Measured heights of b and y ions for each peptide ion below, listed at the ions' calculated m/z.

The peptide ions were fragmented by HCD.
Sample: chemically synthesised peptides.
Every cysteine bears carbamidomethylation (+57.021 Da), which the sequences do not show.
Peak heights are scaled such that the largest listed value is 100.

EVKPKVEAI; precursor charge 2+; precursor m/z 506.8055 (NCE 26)
132.102 21 y1
203.139 29 y2
229.118 15 b2
332.182 3 y3
392.750 29 y7(2+)
441.258 18 b8(2+)
442.284 26 y8(2+)
454.266 6 b4
559.345 3 y5
582.361 6 b5
656.398 100 y6
681.429 6 b6
784.493 32 y7
810.472 15 b7
881.509 12 b8

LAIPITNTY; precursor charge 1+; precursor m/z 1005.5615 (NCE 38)
182.081 35 y1
185.128 94 b2
283.129 100 y2
298.213 22 b3
395.265 51 b4
397.172 15 y3
498.219 13 y4
708.356 26 y6

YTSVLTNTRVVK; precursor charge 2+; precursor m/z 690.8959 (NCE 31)
147.113 38 y1
246.181 12 y2
265.118 31 b2
345.250 12 y3
352.150 15 b3
451.219 8 b4
465.790 4 y8(2+)
501.351 4 y4
515.324 12 y9(2+)
518.775 4 b9(2+)
558.840 54 y10(2+)
568.309 8 b10(2+)
602.398 12 y5
609.364 19 y11(2+)
716.441 19 y6
817.489 88 y7
930.573 100 y8
1029.641 19 y9
1036.542 4 b9
1116.674 62 y10
1135.611 4 b10
1217.721 12 y11
1234.679 15 b11

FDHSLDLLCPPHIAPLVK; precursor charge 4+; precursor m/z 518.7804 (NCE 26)
147.113 6 y1
246.181 2 y2
324.539 2 y9(3+)
358.156 17 b6(2+)
377.883 7 y10(3+)
389.253 8 y7(2+)
400.162 3 b3
414.698 8 b7(2+)
415.578 6 y11(3+)
437.779 12 y8(2+)
453.272 2 y12(3+)
456.318 4 y4
471.240 3 b8(2+)
486.305 77 y9(2+)
487.194 4 b4
527.355 4 y5
566.321 100 y10(2+)
600.278 5 b5
604.006 1 y16(3+)
622.863 39 y11(2+)
640.439 3 y6
642.349 5 y17(3+)
679.405 14 y12(2+)
715.305 39 b6
736.918 8 y13(2+)
777.498 2 y7
808.898 1 b14(2+)
828.389 40 b7
874.551 7 y8
941.473 7 b8
971.604 16 y9

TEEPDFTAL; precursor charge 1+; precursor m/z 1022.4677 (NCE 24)
231.098 2 b2
451.255 3 y4
457.193 2 b4
572.220 12 b5
663.335 100 y6
719.288 42 b6
792.377 22 y7
820.336 52 b7
891.373 47 b8